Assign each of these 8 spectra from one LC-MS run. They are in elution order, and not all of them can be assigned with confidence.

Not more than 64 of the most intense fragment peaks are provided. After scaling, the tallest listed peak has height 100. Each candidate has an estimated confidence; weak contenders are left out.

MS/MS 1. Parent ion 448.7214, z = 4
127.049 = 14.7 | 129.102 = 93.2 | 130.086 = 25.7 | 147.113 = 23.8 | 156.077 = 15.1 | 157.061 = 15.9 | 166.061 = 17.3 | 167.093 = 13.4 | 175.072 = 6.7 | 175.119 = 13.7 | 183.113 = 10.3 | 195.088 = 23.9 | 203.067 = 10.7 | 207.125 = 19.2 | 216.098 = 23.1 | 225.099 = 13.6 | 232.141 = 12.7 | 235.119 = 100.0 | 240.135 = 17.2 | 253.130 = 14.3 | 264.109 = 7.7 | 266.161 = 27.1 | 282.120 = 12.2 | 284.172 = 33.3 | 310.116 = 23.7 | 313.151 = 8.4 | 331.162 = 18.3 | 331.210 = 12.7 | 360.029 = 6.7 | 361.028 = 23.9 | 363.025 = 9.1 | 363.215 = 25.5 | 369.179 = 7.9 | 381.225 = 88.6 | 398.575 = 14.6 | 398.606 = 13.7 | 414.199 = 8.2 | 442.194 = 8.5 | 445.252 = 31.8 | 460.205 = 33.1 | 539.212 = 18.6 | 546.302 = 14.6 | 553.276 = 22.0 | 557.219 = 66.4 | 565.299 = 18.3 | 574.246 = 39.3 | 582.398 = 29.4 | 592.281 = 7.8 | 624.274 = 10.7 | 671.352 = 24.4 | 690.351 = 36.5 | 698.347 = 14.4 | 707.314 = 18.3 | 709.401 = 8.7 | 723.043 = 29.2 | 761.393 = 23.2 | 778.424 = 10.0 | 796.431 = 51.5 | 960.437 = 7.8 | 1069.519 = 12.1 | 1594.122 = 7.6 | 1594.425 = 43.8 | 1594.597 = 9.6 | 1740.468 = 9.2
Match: KSDENIN(deam)GHSNLTPHK [fairly high]
Mass error: +1.0 ppm
Annotated peaks: 129.10 (y1-18), 130.09 (y1-17), 147.11 (y1), 264.11 (internal GHS-18), 266.16 (y2-18), 282.12 (internal GHS), 284.17 (y2), 310.12 (internal N(deam)GH), 313.15 (b3-18), 331.16 (b3), 363.22 (y3-18), 369.18 (y10^3+), 381.23 (y3), 442.19 (b4-18), 460.21 (b4), 553.28 (y10^2+), 557.22 (b5-17), 574.25 (b5), 709.40 (y6), 778.42 (y7-18), 796.43 (y7)

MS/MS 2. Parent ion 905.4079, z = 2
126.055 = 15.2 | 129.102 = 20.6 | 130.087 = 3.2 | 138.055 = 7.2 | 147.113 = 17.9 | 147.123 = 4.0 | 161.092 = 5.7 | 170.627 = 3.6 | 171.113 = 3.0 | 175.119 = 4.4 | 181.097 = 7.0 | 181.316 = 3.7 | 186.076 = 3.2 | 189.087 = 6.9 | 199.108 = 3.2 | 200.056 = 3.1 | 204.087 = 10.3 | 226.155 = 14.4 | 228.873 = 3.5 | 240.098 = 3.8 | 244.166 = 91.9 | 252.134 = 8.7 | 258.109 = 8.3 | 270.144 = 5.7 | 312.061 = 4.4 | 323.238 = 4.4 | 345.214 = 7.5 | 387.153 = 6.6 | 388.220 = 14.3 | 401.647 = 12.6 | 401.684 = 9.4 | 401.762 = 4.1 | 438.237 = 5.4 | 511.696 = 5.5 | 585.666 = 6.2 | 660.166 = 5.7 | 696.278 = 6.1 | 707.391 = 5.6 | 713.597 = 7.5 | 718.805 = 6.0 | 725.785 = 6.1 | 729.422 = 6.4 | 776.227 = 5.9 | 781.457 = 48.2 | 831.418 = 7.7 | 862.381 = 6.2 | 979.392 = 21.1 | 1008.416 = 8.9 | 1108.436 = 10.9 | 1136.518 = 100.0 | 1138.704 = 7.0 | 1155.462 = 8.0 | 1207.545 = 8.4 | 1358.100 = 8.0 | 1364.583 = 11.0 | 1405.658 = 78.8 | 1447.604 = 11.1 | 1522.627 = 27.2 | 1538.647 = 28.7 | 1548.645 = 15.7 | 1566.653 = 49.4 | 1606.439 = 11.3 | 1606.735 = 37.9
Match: TSSEPTAPADEQQTTPK with a sodium ion in place of a proton (+21.982 Da); the site is not settled [fairly high]
Organism: Schistosoma mansoni
Annotated peaks: 129.10 (y1-18), 130.09 (y1-17), 147.11 (y1), 161.09 (a2), 171.11 (internal PT-28), 181.10 (internal PT-18), 189.09 (b2), 199.11 (internal PT), 226.16 (y2-18), 244.17 (y2), 252.13 (internal PTA-18), 258.11 (b3-18), 270.14 (internal PTA), 345.21 (y3), 387.15 (b4-18), 438.24 (internal PTAPA), 831.42 (y7), 979.39 (b10), 1108.44 (b11), 1136.52 (y10), 1207.55 (y11), 1405.66 (y13), 1447.60 (b14-18), 1538.65 (a15), 1548.65 (b15-18), 1566.65 (b15)

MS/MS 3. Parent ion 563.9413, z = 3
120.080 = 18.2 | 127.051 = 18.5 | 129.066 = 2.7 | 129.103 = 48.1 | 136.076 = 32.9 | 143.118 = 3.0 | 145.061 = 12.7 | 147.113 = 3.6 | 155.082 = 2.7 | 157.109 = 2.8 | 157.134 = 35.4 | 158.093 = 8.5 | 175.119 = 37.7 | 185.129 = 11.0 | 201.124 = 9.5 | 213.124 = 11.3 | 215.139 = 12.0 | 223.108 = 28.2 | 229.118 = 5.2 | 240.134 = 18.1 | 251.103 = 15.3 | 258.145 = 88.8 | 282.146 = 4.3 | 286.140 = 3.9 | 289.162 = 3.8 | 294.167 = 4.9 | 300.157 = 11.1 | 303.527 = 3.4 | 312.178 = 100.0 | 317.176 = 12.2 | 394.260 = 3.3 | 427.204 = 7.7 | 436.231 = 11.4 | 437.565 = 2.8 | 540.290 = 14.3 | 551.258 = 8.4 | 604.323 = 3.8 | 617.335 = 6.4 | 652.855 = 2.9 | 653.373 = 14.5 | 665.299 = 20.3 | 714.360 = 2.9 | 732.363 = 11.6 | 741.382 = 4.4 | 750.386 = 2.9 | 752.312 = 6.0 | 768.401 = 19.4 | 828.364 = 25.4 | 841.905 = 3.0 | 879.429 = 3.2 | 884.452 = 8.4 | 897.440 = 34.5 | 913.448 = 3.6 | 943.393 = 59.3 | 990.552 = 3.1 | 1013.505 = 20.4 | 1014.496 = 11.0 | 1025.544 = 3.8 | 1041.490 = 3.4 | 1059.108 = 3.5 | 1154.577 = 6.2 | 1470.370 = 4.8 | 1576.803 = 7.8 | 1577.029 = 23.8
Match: (cam)-DLSYEKEDIIDHR [low]
Annotated peaks: 136.08 (immonium Y), 145.06 (a1), 157.11 (y1-18), 158.09 (y1-17), 175.12 (y1), 201.12 (internal LS), 223.11 (internal SY-28), 229.12 (internal DI), 251.10 (internal SY), 258.15 (a2), 286.14 (b2), 294.17 (y2-18), 312.18 (y2), 427.20 (y3), 540.29 (y4), 653.37 (y5), 750.39 (y6-18), 768.40 (y6), 879.43 (y7-18), 897.44 (y7), 1025.54 (y8), 1154.58 (y9)

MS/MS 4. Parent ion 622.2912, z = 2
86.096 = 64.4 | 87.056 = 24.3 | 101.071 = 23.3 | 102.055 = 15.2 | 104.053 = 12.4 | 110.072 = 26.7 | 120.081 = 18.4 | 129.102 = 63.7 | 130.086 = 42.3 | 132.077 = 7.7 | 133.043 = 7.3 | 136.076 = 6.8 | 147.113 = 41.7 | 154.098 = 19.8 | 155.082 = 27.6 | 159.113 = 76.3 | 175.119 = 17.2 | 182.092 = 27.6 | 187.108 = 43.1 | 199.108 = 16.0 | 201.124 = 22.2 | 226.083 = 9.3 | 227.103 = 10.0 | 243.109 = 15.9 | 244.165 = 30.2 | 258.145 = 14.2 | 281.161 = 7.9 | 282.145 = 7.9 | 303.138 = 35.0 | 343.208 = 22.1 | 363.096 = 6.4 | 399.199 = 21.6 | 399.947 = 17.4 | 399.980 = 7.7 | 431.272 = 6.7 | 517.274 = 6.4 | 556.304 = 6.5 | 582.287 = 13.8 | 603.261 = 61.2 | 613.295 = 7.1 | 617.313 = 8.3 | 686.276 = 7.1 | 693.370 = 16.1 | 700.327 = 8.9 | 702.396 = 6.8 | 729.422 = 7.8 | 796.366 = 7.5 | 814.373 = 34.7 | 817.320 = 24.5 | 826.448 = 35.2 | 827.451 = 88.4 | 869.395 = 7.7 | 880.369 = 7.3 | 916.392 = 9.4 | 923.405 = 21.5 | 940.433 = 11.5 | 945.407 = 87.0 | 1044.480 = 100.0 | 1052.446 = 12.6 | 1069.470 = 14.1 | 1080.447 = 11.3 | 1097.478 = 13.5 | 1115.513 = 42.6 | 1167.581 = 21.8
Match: QAVMNSPFAEK with a sodium ion in place of a proton (+21.982 Da); the site is not settled [fairly high]
Annotated peaks: 87.06 (immonium N), 101.07 (a1), 104.05 (immonium M), 120.08 (immonium F), 129.10 (y1-18), 130.09 (y1-17), 147.11 (y1), 182.09 (b2-18), 281.16 (b3-18), 282.15 (b3-17), 613.30 (y5), 700.33 (y6), 796.37 (y7-18), 814.37 (y7), 945.41 (y8), 1044.48 (y9), 1069.47 (a10), 1080.45 (b10-17), 1097.48 (b10), 1115.51 (y10)

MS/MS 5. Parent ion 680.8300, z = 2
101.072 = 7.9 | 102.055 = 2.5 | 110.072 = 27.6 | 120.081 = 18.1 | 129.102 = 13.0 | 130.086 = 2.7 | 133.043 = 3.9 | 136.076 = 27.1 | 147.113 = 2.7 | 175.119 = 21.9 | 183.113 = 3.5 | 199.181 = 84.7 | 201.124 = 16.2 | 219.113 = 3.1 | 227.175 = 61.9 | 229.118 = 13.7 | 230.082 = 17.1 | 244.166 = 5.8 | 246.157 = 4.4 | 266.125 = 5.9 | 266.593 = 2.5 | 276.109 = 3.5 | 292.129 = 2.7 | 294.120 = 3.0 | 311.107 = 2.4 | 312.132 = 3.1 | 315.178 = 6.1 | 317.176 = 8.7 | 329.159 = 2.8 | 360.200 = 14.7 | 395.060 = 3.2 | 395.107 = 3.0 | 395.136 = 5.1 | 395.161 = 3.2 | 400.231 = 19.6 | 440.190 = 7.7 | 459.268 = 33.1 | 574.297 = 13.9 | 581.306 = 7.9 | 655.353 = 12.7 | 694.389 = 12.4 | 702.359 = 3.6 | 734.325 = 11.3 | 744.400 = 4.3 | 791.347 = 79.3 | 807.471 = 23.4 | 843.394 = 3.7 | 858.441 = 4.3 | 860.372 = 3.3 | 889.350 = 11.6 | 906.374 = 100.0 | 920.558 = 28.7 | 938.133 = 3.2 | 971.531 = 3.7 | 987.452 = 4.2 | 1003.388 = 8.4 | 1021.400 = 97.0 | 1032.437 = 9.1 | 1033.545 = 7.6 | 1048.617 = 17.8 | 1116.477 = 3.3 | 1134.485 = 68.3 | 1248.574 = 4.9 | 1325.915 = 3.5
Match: ILLDN(deam)GC(cam)DVNAR [high]
Mass error: +0.1 ppm
Annotated peaks: 133.04 (immonium C(cam)), 175.12 (y1), 199.18 (a2), 201.12 (internal LD-28), 227.18 (b2), 229.12 (internal LD), 246.16 (y2), 360.20 (y3), 459.27 (y4), 574.30 (y5), 734.33 (y6), 791.35 (y7), 889.35 (y8-17), 906.37 (y8), 1003.39 (y9-18), 1021.40 (y9), 1116.48 (y10-18), 1134.49 (y10)

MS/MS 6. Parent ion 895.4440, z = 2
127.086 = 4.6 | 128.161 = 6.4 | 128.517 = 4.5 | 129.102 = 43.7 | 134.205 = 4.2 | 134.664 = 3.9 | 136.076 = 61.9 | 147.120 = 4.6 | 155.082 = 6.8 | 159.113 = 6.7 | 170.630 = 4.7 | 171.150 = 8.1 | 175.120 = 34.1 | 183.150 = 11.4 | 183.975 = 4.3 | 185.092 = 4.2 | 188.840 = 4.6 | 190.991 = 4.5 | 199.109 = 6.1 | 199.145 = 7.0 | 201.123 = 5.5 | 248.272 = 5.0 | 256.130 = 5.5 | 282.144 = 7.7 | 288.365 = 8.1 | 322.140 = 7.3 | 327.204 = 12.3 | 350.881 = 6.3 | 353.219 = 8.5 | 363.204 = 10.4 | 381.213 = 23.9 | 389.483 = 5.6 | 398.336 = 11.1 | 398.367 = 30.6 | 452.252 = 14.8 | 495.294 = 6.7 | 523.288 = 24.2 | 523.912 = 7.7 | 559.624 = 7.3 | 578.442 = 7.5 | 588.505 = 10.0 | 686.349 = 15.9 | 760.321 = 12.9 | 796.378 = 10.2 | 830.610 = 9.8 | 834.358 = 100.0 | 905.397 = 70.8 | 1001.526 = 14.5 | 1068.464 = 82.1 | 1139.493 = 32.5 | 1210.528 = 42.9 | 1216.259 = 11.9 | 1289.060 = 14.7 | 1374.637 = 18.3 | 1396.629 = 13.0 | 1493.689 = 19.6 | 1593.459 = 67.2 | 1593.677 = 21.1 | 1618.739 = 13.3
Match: VVPPSVAAYAPSGSSEDR selected as M+1 [high]
Organism: Schistosoma mansoni
Annotated peaks: 136.08 (immonium Y), 171.15 (a2), 175.12 (y1), 185.09 (internal PS), 199.15 (b2), 256.13 (internal APS), 282.14 (internal PPS), 381.21 (internal VPPS), 452.25 (internal PPSVA), 523.29 (internal PPSVAA), 834.36 (y8), 905.40 (y9), 1068.46 (y10), 1139.49 (y11), 1210.53 (y12), 1396.63 (y14), 1493.69 (y15)

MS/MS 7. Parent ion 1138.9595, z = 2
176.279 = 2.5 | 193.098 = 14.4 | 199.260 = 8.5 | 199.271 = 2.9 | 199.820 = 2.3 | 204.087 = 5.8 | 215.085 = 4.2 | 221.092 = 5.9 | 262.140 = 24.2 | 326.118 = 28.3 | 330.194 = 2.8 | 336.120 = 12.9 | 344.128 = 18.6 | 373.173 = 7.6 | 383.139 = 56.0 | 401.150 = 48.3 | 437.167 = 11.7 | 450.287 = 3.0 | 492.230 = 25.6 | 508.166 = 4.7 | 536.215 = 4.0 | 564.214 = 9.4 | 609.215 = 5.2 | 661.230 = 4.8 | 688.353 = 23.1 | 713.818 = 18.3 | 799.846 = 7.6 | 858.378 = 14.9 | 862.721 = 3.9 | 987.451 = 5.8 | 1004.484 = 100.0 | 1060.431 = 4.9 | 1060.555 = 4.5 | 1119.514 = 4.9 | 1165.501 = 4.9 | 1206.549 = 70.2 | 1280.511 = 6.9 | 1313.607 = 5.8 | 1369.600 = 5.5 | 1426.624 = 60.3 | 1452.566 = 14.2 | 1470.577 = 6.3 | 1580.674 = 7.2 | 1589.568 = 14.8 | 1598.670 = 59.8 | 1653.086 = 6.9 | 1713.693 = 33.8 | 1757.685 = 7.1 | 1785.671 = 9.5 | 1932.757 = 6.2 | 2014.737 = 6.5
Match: C(pyrocam)VTGYDGDGYSDC(cam)RPVTEDK [medium]
Annotated peaks: 193.10 (internal GY-28), 215.09 (a2), 221.09 (internal GY), 262.14 (y2), 326.12 (b3-18), 336.12 (internal GYD), 344.13 (b3), 373.17 (y3-18), 383.14 (b4-18), 401.15 (b4), 437.17 (internal TGYD), 492.23 (y4), 536.22 (a5), 564.21 (b5), 661.23 (b6-18), 688.35 (y6), 713.82 (y12^2+), 799.85 (y14^2+), 987.45 (y8-17), 1004.48 (y8), 1119.51 (y9), 1206.55 (y10), 1369.60 (y11), 1426.62 (y12), 1580.67 (y14-18), 1589.57 (b14), 1598.67 (y14), 1713.69 (y15), 1757.69 (a16), 1785.67 (b16)

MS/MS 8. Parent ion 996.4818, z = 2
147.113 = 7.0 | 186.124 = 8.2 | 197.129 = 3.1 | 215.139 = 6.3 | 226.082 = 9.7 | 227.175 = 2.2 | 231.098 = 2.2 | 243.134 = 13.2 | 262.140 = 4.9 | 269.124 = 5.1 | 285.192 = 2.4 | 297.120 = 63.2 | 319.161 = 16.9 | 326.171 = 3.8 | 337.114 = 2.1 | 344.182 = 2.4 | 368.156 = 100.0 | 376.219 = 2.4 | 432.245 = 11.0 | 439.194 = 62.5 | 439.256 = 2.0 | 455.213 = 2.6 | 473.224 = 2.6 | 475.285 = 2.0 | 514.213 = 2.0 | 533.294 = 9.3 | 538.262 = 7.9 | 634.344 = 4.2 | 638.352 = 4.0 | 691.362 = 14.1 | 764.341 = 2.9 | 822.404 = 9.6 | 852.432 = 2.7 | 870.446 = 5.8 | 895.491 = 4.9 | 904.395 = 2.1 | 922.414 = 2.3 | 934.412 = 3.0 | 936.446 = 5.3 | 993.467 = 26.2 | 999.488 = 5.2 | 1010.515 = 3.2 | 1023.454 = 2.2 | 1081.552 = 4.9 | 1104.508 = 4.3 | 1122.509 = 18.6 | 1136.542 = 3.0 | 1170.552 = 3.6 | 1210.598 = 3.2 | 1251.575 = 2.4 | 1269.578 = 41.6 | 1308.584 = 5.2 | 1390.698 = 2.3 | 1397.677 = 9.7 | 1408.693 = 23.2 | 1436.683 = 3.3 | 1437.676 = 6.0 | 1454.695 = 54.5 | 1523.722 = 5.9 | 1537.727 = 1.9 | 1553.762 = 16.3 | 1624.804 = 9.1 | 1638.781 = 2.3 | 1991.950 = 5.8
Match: AN(-nh3)GAAAVGKFEGNMGTTLGDK [medium]
Annotated peaks: 147.11 (y1), 186.12 (internal GK), 197.13 (internal TL-18), 215.14 (internal TL), 226.08 (b3), 262.14 (y2), 269.12 (a4), 285.19 (internal VGK), 297.12 (b4), 319.16 (y3), 368.16 (b5), 432.25 (y4), 439.19 (b6), 533.29 (y5), 538.26 (b7), 634.34 (y6), 691.36 (y7), 822.40 (y8), 852.43 (b10-18), 870.45 (b10), 936.45 (y9), 993.47 (y10), 999.49 (b11), 1104.51 (y11-18), 1122.51 (y11), 1170.55 (b13), 1251.58 (y12-18), 1269.58 (y12), 1397.68 (y13), 1436.68 (y14-18), 1437.68 (y14-17), 1454.70 (y14), 1553.76 (y15), 1624.80 (y16), 1991.95 (precursor)

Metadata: The sample under study is from Schistosoma mansoni. Experimental condition: material: esophageal fragment; time: adult, 45 days after mouse infection. Digestion was done with trypsin.